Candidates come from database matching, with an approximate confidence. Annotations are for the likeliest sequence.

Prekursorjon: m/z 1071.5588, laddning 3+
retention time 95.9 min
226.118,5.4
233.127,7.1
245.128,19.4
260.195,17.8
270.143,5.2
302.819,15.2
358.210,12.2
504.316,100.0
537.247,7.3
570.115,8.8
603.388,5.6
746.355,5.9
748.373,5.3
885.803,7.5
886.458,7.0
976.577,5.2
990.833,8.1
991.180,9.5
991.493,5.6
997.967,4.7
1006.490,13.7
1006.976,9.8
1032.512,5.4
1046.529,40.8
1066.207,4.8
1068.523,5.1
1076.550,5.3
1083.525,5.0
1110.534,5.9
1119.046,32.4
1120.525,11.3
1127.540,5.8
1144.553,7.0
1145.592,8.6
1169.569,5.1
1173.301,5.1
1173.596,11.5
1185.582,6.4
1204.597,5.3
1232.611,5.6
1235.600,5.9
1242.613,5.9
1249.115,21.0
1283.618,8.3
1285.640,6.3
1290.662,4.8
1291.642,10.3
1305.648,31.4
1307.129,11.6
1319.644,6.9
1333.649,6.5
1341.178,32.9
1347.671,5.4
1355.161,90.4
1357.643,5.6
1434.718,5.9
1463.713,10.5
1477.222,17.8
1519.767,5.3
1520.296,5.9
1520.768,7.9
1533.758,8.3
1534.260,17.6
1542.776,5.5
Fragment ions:
  260.195 y2
  504.316 y4
  603.388 y5
  976.577 y8
  1006.490 b17^2
  1119.046 b19^2
  1249.115 b21^2
  1305.648 b22^2
  1355.161 b23^2
  1477.222 b25^2
  1533.758 b26^2
  1144.553 b10-H2O
  1463.713 b12-H2O
  997.967 b17-NH3^2
  1110.534 b19-NH3^2
  226.118 int PQ
  245.128 int PF
  358.210 int PFL
  1534.260 b26^2+i
First choice: IEAEDFTSRLYRELNSSPQPYLVPFLK
Confidence in the match: 90%
Mods: none
Chemical formula: C148H226N36O44
Monoisotopic mass: 3211.6554 Da
Matched intensity: 53%
Bonds covered: 7 of 26
Protein's organism: Mus musculus
Measured neutral mass: 3211.655 Da
Residues whose order the peaks leave open: I1-S17, P18-Q19, P20-Y21, P24-F25

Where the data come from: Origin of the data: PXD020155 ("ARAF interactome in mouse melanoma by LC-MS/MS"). Sample species: Mus musculus. Sample details: strain: NRAS-mutated mouse melanoma cells; material: cultured melanoma cells; medium: HAM F-12 with 10% fetal bovine serum; extract: anti-ARAF immunoprecipitation, on-bead tryptic digest. Protein digestion was performed with trypsin. Tandem mass spectra were obtained on Q Exactive HF-X by means of HCD fragmentation.